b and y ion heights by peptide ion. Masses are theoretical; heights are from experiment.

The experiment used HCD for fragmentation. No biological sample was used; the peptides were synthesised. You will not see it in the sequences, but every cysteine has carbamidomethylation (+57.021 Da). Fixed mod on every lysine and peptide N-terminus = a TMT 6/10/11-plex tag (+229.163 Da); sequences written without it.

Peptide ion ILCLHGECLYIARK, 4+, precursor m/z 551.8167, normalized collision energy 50
mz:178.130 ab:20 y2+++
mz:343.254 ab:999 b1
mz:376.276 ab:500 y1
mz:433.760 ab:110 b5++
mz:440.284 ab:10 y5++
mz:456.338 ab:829 b2
mz:462.270 ab:80 b6++
mz:526.792 ab:60 b7++
mz:532.377 ab:10 y2
mz:576.842 ab:30 y7++
mz:603.414 ab:40 y3
mz:606.807 ab:30 b8++
mz:616.369 ab:599 b3
mz:641.363 ab:20 y8++
mz:669.874 ab:80 y9++
mz:729.453 ab:170 b4
mz:879.561 ab:20 y5
mz:1152.676 ab:20 y7
mz:1338.740 ab:40 y9

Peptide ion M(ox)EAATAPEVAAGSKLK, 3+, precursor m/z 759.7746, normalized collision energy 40
mz:376.276 ab:939 y1
mz:377.206 ab:180 b1
mz:423.812 ab:110 y3++
mz:467.328 ab:190 y4++
mz:489.360 ab:539 y2
mz:495.839 ab:380 y5++
mz:506.248 ab:200 b2
mz:531.358 ab:410 y6++
mz:566.876 ab:350 y7++
mz:577.285 ab:220 b3
mz:616.411 ab:400 y8++
mz:648.322 ab:250 b4
mz:680.932 ab:40 y9++
mz:729.458 ab:999 y10++
mz:749.370 ab:300 b5
mz:764.977 ab:380 y11++
mz:815.501 ab:130 y12++
mz:820.407 ab:470 b6
mz:846.618 ab:200 y3
mz:851.019 ab:120 y13++
mz:894.982 ab:20 b14++
mz:933.650 ab:260 y4
mz:951.059 ab:70 y15++
mz:990.671 ab:799 y5
mz:1046.503 ab:160 b8
mz:1061.708 ab:699 y6
mz:1132.745 ab:759 y7
mz:1231.814 ab:190 y8
mz:1360.856 ab:110 y9
mz:1457.909 ab:579 y10
mz:1528.946 ab:90 y11
mz:1629.994 ab:40 y12
mz:1701.031 ab:30 y13
mz:1902.041 ab:40 b15

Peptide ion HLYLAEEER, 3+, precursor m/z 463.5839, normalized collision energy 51
mz:175.119 ab:260 y1
mz:184.118 ab:50 b1++
mz:304.162 ab:140 y2
mz:367.229 ab:999 b1
mz:433.204 ab:50 y3
mz:480.313 ab:220 b2
mz:562.247 ab:30 y4
mz:633.284 ab:50 y5
mz:643.377 ab:20 b3
mz:746.368 ab:20 y6